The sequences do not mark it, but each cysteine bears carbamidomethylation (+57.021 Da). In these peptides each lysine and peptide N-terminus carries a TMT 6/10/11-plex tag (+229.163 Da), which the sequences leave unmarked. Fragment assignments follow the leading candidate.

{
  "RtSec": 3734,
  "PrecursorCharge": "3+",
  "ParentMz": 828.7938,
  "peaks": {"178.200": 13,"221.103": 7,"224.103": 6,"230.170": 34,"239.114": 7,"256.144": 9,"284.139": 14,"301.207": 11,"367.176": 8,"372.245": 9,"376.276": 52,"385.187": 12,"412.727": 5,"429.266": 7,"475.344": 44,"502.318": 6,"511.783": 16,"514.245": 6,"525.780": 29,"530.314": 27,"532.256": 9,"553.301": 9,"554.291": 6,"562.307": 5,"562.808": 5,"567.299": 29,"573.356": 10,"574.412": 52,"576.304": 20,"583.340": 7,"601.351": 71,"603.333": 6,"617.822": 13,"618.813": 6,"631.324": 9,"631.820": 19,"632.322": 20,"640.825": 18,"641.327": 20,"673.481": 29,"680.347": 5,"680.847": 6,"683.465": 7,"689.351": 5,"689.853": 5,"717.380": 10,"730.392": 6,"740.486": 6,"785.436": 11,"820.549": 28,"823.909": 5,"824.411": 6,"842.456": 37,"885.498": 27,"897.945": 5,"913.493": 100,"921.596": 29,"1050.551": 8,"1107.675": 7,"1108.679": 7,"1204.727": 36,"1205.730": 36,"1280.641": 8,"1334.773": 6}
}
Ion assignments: y1 376.276, y2 475.344, y3 574.412, y4 673.481, y5 820.549, y6 921.596, y7 1107.675, y8 1204.727, b1 301.207, b2 372.245, b3 429.266, b4 530.314, b5 601.351, b7 785.436, b8 842.456, b9 913.493, b10 1050.551, b10++ 525.780, b11++ 576.304, b12 1280.641, b12++ 640.825, b13++ 689.351, b5-H2O 583.340, b11-H2O++ 567.299, b12-H2O++ 631.820, b13-H2O++ 680.347, b15-H2O++ 823.909, a4 502.318, a5 573.356, a9 885.498, internal HT-H2O 221.103, internal HT 239.114, internal PW-CO 256.144, internal PW 284.139, internal PWT-H2O 367.176, internal PWT 385.187, internal PWTF 532.256, internal PWTFV 631.324, internal PWTFVV 730.392, cleaved tag 230.170, b12-H2O++ 13C 632.322, b12++ 13C 641.327, b13-H2O++ 13C 680.847, b13++ 13C 689.853, b15-H2O++ 13C 824.411, y7 13C 1108.679, y8 13C 1205.730
Assignment: AAGTAPSGAHTEPWTFVVVK
Est. probability: 0.99
Not ruled out: -
Modifications: only the fixed ones
Calculated mass: 2483.3578 Da
Cleavages seen: 18 of 19
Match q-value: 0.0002
Protein match: Iodotyrosine deiodinase 1 (Iyd, Q9DCX8)
Position in protein: 118-137
Protein's organism: Mus musculus
Precursor neutral mass: 2483.360 Da
Order not fixed by the main ion series: P6-S7
Apparently also in the isolation window: EMLNISGPPLK/2 at m/z 828.99, with b3 603.333, y4 683.465, b4 717.380, y5 740.486

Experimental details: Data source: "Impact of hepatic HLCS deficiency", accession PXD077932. Taxonomy: Mus musculus. Experimental condition: run type: fraction series; material: liver; genotype: Hlcs floxed; time: 24 h fasted; tmt mix: eGFP-injected control and iCre-injected Hlcs liver knockout; fraction: 10. The digest was prepared with trypsin. The spectra come from Orbitrap Fusion Lumos, and fragmentation was by HCD.